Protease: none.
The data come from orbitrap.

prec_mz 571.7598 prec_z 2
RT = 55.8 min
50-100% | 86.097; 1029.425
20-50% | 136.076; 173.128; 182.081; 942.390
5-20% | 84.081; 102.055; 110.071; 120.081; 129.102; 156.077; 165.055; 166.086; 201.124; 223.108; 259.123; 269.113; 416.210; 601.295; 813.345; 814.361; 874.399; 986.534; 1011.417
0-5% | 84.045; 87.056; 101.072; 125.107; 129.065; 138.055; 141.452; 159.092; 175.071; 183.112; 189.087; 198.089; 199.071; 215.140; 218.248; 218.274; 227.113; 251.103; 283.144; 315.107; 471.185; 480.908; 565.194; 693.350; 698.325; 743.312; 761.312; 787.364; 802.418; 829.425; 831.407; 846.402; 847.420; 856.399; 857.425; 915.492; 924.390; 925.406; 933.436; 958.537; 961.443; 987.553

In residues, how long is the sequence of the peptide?
A total of 9 residues.

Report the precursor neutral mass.
1141.505 Da, obtained as 2 × (m/z − 1.00728).

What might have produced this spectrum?
LSEDRWSSY (0.99)

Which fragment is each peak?
84.05 -> imm(E-H2O); 86.10 -> imm(L/I); 102.06 -> imm(E); 136.08 -> imm(Y); 159.09 -> imm(W); 173.13 -> a2; 175.07 -> SS internal; 182.08 -> y1; 183.11 -> b2-H2O; 201.12 -> b2; 251.10 -> y2-H2O; 269.11 -> y2; 601.30 -> b5; 698.33 -> y5; 787.36 -> b6; 813.35 -> y6; 856.40 -> b7-H2O; 874.40 -> b7; 924.39 -> y7-H2O; 933.44 -> a8; 942.39 -> y7; 961.44 -> b8; 1011.42 -> y8-H2O; 1029.43 -> y8

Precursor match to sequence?
The m/z calculates to 571.7593, so the error is +0.9 ppm.

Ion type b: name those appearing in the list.
b2, b5, b6, b7 and b8.